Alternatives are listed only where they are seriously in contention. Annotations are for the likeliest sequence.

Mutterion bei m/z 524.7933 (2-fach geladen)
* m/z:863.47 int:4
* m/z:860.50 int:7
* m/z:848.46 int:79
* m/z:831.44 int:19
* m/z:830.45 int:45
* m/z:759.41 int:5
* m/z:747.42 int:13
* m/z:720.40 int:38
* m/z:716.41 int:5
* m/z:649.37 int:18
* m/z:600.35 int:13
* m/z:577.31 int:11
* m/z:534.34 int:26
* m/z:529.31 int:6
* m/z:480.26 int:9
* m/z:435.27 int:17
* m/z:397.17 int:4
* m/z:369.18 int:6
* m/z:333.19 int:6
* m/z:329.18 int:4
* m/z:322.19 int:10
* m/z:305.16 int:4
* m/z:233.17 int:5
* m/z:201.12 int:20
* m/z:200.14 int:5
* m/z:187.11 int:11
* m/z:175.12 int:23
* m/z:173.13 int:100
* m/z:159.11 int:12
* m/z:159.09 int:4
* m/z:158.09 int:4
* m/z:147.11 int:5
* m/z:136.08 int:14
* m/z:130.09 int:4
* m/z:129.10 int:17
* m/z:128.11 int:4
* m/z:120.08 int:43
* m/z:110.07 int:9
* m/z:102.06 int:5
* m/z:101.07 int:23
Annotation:
m/z 173.13: a2
m/z 848.46: y7
m/z 830.45: y7-H2O
m/z 120.08: imm(F)
m/z 720.40: y6
m/z 534.34: y4
m/z 175.12: y1
m/z 101.07: imm(Q)
m/z 201.12: b2
m/z 831.44: y7-NH3
m/z 649.37: y5
m/z 435.27: y3
m/z 322.19: y2
m/z 329.18: b3
m/z 158.09: y1-NH3
m/z 305.16: y2-NH3
Rank 1: TVQADVLFR (confidence 0.99)
Modifications: none | Chemical formula: C47H77N13O14 | Calculated mass: 1047.5713 Da | Explained intensity: 72% | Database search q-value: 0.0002 | Taxon: Trypanosoma brucei | Precursor neutral mass: 1047.572 Da

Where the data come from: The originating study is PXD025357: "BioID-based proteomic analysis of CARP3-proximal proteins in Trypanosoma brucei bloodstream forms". Sample organism: Trypanosoma brucei. Protease for the digest: trypsin. Instrument = Q Exactive. Processing: isotope clusters collapsed and converted to charge 1; other peaks left as measured.